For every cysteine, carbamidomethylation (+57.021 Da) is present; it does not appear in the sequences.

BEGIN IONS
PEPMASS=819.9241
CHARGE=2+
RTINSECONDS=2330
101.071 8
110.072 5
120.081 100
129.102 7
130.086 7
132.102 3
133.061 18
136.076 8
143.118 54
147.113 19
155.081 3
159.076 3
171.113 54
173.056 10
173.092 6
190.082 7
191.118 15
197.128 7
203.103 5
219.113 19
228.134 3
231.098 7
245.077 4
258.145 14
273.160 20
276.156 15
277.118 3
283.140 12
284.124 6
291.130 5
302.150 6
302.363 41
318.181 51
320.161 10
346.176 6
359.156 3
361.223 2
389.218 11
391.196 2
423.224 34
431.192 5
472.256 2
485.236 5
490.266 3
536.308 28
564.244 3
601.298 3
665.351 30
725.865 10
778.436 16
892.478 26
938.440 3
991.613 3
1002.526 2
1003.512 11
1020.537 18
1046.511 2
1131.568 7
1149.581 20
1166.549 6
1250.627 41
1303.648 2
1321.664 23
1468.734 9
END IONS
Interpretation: AVFATEQNIELFEK
Reliability: firm, 99%
Chemical formula: C75H115N17O24
Mass error: +2.2 ppm
Share of listed intensity explained: 80%
Bond coverage: 12 of 13
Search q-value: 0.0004
Organism: Legionella pneumophila
Residues the ladder does not order: A1-V2
Assigned peaks: y1 at 147.113, y2 at 276.156, y3 at 423.224, y4 at 536.308, y5 at 665.351, y6 at 778.436, y7 at 892.478, y8 at 1020.537, y9 at 1149.581, y10 at 1250.627, y11 at 1321.664, y12 at 1468.734, b2 at 171.113, b3 at 318.181, b4 at 389.218, b5 at 490.266, y1-H2O at 129.102, y1-NH3 at 130.086, y2-H2O at 258.145, y8-H2O at 1002.526, y8-NH3 at 1003.512, y9-H2O at 1131.568, y11-H2O at 1303.648, y12-H2O++ at 725.865, b5-H2O at 472.256, b6-H2O at 601.298, a2 at 143.118, a4 at 361.223, AT-H2O internal at 155.081, AT internal at 173.092, FA-CO internal at 191.118, TE-CO internal at 203.103, FA internal at 219.113, NI internal at 228.134, TE internal at 231.098, FE internal at 277.118, FAT-H2O internal at 302.150, FAT internal at 320.161, TEQ internal at 359.156, EQNI internal at 485.236, Imm-Q at 101.071, Imm-F at 120.081

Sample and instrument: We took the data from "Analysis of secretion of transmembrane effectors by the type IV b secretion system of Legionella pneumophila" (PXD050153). Sample species: Legionella pneumophila. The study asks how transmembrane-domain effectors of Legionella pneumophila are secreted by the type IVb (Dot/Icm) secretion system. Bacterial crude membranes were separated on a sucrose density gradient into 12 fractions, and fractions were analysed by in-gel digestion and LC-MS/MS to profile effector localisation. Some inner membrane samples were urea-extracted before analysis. Protease used: trypsin. MS2 spectra: HCD, acquired on Q Exactive.